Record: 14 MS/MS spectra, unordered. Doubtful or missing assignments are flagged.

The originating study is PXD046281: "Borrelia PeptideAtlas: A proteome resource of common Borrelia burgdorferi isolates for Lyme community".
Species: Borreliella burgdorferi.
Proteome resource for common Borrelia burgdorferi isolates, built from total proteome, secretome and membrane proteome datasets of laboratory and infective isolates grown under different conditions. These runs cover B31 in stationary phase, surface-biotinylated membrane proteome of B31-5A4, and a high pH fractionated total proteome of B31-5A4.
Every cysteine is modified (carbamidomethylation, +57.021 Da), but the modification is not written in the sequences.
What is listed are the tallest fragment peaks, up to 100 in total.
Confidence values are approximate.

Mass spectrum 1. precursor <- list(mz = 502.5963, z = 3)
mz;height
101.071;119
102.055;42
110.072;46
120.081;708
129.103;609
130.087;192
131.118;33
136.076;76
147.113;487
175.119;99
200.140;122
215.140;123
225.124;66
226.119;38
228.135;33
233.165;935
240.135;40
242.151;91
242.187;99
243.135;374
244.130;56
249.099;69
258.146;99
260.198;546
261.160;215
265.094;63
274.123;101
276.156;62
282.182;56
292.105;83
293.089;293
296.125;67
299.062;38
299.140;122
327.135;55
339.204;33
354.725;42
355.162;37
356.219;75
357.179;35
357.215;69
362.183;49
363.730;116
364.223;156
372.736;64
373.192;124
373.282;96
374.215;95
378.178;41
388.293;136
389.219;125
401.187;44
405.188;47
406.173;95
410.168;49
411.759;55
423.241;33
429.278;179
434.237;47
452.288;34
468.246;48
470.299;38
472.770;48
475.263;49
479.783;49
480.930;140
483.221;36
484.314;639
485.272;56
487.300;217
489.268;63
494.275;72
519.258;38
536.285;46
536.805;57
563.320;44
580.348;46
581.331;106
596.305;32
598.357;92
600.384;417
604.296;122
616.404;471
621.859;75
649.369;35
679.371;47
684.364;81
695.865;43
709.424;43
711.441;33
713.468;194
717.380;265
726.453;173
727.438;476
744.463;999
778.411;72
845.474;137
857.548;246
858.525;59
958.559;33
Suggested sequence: Y(ph)EKFLQLDKLK via the M+1 peak - almost certain, 99%
PTMs: phosphorylation on Y1; Calculated mass: 1503.7738 Da; Backbone bonds with an ion: 6 of 10; Observed mass: 1504.767 Da (M+1 peak)
Annotated peaks:
744.463 → y6
120.081 → imm(F)
129.103 → y1-H2O
260.198 → y2
147.113 → y1
727.438 → y6-NH3
616.404 → y5
857.548 → y7
130.087 → y1-NH3
429.278 → y7++
726.453 → y6-H2O
364.223 → y6-NH3++
388.293 → y3
389.219 → internal FLQ
101.071 → imm(Q)
363.730 → y6-H2O++
242.187 → y2-H2O
136.076 → imm(Y)
357.215 → internal LDK
372.736 → y6++
485.272 → internal QLDK
102.055 → imm(E)
470.299 → internal LDKL
357.179 → internal QLD

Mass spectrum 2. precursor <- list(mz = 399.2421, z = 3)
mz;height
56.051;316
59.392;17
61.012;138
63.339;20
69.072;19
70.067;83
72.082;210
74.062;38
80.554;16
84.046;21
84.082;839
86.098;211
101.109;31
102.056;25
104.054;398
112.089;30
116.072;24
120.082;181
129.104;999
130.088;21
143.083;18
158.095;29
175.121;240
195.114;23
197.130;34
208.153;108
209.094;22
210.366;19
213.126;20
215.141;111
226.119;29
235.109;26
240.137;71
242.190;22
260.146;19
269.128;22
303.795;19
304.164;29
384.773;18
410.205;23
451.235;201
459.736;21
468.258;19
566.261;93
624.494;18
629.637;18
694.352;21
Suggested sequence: unassigned
Observed mass: 1194.704 Da

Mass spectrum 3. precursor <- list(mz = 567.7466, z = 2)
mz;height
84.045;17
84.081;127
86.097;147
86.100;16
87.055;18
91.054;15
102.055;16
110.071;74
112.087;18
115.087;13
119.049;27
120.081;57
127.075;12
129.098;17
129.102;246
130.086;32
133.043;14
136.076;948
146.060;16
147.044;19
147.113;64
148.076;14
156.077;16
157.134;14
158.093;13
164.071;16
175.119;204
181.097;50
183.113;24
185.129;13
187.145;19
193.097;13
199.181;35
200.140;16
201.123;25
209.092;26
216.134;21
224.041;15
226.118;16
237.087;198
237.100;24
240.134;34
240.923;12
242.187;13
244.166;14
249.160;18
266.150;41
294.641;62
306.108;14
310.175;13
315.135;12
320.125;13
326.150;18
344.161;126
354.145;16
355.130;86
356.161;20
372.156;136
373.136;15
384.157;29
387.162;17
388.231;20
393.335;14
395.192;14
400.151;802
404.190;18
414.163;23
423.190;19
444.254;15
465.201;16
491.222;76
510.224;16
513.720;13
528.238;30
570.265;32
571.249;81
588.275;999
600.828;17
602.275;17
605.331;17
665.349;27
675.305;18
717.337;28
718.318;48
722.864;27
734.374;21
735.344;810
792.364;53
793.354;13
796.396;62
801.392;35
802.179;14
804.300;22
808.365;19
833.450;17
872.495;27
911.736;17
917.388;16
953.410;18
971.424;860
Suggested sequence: no reliable match
Observed mass: 1133.479 Da

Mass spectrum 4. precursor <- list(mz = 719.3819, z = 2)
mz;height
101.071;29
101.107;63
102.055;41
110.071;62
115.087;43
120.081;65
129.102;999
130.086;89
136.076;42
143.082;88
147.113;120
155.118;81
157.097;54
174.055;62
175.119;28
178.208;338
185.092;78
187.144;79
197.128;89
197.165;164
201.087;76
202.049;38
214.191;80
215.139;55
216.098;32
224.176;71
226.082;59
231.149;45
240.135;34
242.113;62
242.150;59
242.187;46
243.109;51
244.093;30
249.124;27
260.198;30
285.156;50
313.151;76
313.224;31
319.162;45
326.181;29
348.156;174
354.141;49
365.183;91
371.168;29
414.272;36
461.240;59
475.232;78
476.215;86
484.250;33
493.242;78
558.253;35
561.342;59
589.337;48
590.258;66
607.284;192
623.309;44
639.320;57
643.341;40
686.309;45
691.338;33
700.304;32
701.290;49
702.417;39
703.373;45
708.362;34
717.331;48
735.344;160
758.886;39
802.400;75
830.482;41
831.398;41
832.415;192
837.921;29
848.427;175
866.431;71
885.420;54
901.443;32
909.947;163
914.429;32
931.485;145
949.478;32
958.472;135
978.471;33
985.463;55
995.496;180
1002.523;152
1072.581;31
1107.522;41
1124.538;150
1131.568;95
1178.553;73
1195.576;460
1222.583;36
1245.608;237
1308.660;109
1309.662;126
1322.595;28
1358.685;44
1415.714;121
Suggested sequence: unknown
Observed mass: 1436.749 Da

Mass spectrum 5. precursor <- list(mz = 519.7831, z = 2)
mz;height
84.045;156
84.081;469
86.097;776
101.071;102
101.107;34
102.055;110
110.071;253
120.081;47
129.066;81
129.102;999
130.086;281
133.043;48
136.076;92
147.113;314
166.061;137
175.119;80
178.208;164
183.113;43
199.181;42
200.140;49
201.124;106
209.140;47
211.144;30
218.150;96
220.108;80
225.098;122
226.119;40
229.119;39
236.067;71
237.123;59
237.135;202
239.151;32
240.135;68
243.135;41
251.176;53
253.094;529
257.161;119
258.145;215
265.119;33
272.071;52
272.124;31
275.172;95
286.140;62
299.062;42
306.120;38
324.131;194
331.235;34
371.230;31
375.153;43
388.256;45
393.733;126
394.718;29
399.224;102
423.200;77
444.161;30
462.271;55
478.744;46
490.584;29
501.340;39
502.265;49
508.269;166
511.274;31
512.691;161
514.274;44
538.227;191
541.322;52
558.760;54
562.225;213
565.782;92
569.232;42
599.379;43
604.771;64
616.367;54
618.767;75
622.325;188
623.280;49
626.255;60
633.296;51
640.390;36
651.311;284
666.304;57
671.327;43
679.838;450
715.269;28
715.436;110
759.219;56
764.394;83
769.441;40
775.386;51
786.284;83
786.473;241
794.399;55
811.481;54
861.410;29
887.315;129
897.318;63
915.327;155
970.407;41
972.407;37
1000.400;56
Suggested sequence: none found
Observed mass: 1037.552 Da

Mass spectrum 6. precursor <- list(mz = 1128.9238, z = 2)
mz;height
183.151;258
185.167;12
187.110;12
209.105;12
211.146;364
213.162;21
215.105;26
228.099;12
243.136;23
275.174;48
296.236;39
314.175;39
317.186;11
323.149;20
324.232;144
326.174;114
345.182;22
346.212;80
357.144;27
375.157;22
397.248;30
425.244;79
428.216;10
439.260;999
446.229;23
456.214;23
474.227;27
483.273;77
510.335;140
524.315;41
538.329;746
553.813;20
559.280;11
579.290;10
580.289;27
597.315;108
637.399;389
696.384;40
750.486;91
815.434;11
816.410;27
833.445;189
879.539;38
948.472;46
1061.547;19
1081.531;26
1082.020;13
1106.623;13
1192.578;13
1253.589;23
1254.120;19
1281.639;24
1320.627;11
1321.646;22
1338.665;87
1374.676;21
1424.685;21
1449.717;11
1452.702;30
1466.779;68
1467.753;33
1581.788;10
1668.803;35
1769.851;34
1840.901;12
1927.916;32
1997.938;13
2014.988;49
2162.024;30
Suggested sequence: no reliable match
Observed mass: 2255.833 Da

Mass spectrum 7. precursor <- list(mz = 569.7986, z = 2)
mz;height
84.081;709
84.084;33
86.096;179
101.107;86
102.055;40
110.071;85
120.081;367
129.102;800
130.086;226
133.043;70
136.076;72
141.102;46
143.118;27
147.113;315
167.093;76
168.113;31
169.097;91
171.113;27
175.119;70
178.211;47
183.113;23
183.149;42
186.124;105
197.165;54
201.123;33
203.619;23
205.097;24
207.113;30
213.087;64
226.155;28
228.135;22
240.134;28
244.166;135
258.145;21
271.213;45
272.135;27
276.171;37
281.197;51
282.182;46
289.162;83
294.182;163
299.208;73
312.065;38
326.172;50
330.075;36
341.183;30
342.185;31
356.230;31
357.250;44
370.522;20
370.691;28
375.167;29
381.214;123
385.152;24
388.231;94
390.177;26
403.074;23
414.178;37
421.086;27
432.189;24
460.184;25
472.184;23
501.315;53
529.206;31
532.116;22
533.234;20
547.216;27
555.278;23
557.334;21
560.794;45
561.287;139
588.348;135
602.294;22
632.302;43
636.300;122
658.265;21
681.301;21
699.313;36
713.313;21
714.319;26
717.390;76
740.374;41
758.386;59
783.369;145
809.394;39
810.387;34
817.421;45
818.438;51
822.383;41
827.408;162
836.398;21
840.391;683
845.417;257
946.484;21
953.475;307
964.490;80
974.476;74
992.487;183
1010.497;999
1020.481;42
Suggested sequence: KNIS(ph)IINEK - highly likely, 95%
PTMs: phosphorylation on S4; Calculated mass: 1137.5795 Da; Error: +2.8 ppm; Backbone bonds with an ion: 3 of 8; Observed mass: 1137.583 Da
Annotated peaks:
1010.497 → y8
129.102 → y1-H2O
84.081 → imm(K-NH3)
147.113 → y1
130.086 → y1-NH3
992.487 → b8
86.096 → imm(L/I)
783.369 → y6
561.287 → precursor-NH3++
101.107 → a1
964.490 → a8
974.476 → b8-H2O
560.794 → precursor-H2O++
102.055 → imm(E)
356.230 → b3
258.145 → y2-H2O

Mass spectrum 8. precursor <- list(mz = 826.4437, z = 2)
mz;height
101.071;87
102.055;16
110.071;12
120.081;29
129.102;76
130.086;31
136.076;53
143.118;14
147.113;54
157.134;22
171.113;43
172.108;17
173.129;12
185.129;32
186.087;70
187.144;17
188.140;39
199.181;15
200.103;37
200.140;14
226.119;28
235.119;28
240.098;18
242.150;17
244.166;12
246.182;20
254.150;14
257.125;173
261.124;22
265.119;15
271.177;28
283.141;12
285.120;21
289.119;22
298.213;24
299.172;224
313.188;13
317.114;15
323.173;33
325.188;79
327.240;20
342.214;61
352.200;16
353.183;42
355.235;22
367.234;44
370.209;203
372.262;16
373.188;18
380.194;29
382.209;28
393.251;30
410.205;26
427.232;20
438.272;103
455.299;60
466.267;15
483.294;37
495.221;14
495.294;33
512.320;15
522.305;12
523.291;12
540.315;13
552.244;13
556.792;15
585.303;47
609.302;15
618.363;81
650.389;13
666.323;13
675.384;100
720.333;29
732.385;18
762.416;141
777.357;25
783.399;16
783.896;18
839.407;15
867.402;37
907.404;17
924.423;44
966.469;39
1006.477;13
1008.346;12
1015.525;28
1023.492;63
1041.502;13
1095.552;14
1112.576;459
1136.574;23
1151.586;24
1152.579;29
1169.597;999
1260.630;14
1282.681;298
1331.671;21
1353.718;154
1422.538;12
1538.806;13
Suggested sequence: not identified
Observed mass: 1650.873 Da

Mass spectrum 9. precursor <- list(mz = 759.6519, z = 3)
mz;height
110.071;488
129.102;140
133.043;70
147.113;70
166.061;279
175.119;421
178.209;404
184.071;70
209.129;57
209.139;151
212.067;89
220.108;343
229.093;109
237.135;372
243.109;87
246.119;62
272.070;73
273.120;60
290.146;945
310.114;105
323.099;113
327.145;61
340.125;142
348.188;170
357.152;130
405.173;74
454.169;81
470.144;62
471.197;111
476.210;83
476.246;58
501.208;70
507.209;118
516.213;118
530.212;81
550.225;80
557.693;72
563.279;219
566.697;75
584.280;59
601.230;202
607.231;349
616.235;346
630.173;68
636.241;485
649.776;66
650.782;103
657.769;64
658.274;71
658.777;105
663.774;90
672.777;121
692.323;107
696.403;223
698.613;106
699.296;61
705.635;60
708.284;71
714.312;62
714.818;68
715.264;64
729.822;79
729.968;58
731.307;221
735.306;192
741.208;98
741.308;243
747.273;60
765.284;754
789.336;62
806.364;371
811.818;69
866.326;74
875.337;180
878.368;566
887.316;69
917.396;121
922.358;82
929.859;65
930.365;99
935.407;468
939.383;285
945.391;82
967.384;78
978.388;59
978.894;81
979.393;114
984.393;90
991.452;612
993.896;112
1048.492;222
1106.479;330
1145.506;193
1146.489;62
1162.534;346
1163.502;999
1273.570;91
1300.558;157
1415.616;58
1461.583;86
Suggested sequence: no peptide assigned
Observed mass: 2275.934 Da

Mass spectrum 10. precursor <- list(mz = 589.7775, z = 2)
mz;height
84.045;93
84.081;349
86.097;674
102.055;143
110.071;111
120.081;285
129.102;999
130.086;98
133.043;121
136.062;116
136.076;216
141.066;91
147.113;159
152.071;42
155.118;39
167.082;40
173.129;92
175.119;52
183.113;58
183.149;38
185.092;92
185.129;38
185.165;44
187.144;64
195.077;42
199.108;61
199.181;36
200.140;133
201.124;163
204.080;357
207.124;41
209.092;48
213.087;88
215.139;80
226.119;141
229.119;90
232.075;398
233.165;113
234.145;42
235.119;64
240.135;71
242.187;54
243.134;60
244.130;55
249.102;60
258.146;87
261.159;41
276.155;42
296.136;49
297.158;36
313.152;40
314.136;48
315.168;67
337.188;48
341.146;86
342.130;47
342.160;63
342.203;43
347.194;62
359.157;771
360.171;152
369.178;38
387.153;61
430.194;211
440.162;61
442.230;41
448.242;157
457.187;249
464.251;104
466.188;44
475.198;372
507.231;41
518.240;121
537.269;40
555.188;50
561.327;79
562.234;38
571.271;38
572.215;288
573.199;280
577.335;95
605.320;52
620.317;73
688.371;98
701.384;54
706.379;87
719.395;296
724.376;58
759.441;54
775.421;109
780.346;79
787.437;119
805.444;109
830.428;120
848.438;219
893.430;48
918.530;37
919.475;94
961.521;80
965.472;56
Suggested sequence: no peptide assigned
Observed mass: 1177.540 Da

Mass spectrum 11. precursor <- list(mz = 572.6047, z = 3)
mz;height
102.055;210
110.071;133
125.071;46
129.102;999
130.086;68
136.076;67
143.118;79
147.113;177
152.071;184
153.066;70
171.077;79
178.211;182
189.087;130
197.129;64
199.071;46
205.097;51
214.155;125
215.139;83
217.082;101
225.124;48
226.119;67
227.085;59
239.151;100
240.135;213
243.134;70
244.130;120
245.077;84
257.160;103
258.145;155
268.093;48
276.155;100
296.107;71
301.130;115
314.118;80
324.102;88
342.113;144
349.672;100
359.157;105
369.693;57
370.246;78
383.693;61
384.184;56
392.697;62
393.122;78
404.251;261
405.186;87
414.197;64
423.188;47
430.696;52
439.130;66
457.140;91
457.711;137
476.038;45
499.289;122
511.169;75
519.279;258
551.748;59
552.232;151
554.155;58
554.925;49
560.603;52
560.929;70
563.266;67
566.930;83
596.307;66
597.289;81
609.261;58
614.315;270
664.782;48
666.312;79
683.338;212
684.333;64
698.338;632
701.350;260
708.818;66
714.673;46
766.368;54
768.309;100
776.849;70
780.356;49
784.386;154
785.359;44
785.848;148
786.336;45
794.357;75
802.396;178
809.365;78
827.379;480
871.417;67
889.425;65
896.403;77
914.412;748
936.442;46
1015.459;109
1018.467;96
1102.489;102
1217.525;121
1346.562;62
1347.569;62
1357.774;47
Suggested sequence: no confident match
Observed mass: 1714.792 Da

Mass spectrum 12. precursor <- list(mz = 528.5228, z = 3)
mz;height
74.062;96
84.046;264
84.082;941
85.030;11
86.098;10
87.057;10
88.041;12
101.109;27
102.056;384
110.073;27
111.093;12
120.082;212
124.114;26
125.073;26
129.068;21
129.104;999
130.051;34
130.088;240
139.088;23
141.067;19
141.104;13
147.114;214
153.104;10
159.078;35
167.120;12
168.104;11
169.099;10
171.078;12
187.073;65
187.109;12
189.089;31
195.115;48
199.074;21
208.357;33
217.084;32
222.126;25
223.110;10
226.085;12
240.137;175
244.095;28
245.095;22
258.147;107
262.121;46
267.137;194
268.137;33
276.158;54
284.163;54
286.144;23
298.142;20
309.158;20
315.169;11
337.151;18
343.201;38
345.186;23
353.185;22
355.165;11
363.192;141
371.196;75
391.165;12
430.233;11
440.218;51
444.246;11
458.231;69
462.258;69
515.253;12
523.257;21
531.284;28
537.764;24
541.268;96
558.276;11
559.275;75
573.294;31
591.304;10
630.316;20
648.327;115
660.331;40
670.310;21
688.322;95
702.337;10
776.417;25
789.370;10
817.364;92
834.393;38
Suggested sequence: no confident match
Observed mass: 1582.547 Da

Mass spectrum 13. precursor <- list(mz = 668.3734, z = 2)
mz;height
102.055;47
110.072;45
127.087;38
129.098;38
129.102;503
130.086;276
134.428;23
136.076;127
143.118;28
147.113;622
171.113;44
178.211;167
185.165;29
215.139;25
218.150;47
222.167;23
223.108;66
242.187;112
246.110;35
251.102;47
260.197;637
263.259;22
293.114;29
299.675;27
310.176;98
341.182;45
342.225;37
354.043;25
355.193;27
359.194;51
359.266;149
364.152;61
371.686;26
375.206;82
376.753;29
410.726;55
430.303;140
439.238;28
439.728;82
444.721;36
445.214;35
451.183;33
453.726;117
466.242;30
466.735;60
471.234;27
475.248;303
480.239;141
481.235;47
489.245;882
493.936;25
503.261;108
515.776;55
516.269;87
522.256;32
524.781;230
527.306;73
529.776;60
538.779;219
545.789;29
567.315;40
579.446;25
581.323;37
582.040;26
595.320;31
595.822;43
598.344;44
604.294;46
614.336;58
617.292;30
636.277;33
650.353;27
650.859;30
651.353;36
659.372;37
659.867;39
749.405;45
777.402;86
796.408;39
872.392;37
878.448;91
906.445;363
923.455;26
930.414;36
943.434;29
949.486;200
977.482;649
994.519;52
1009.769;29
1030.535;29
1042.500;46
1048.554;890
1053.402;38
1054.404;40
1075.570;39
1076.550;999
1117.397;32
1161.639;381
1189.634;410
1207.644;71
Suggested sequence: no reliable match
Observed mass: 1334.732 Da

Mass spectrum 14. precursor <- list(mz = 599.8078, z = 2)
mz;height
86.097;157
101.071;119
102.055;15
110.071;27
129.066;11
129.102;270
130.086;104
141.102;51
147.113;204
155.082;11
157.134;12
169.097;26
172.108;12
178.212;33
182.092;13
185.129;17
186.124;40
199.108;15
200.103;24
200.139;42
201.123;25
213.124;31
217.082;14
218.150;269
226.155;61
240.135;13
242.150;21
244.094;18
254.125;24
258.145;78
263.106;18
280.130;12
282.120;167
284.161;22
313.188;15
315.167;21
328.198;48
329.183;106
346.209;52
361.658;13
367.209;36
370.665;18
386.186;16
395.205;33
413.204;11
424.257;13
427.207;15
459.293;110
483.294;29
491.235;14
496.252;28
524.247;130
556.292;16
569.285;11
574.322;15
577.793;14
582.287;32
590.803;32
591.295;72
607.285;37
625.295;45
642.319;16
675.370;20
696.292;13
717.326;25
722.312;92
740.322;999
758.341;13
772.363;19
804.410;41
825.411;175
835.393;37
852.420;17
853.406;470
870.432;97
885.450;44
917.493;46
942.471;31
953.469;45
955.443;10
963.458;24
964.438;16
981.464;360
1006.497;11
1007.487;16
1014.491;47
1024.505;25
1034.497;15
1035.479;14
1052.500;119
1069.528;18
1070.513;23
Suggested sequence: none found
Observed mass: 1197.601 Da